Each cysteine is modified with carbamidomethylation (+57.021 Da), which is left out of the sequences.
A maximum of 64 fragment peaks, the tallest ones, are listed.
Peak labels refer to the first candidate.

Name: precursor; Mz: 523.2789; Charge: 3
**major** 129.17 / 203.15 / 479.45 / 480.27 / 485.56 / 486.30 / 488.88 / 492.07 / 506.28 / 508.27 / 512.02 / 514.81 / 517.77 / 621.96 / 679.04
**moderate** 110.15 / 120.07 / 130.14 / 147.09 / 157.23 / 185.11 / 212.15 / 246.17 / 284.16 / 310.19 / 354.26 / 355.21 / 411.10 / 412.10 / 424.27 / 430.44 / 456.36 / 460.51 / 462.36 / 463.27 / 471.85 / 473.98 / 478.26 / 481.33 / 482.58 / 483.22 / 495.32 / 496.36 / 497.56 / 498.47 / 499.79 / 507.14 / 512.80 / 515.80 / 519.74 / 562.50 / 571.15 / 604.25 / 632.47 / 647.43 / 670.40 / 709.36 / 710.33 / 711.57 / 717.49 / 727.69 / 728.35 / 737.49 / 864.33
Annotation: Imm-H (110.15) | y1-H2O+ (129.17) | y1+ (147.09) | b2+ (212.15) | y2+ (284.16) | b4-NH3+ (411.10) | b7++ (430.44) | y4-H2O+ (462.36) | b8-H2O++ (471.85) | y4+ (480.27) | y4+ iso1 (481.33) | y12+++ (485.56) | y9++ (571.15) | y11++ (679.04) | y6+ (709.36) | y12++ (727.69)
Candidates:
#1 NPDTQW(kyn)ITKPVHK, probability 85%
#2 anything else, probability 15%
Modifications: oxidation to kynurenine on W6 | Calculated mass: 1566.8154 Da | Error: -0.4 ppm | Matched intensity: 28% | Bonds covered: 7 of 12 | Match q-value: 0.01 | Source protein: Large ribosomal subunit protein eL15 (Rpl15, Q9CZM2) | Neutral mass: 1566.815 Da

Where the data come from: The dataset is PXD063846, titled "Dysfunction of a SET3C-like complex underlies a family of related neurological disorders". The specimen is from Mus musculus. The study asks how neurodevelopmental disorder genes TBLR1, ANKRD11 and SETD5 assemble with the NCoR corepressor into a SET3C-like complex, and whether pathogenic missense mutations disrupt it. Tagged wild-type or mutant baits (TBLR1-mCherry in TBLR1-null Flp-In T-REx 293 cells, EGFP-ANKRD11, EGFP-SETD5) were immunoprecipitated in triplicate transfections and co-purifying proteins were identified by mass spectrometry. Proteins were cut into peptides with trypsin. Fragmentation used: HCD. MS2 resolution: low (0.5 m/z tolerance).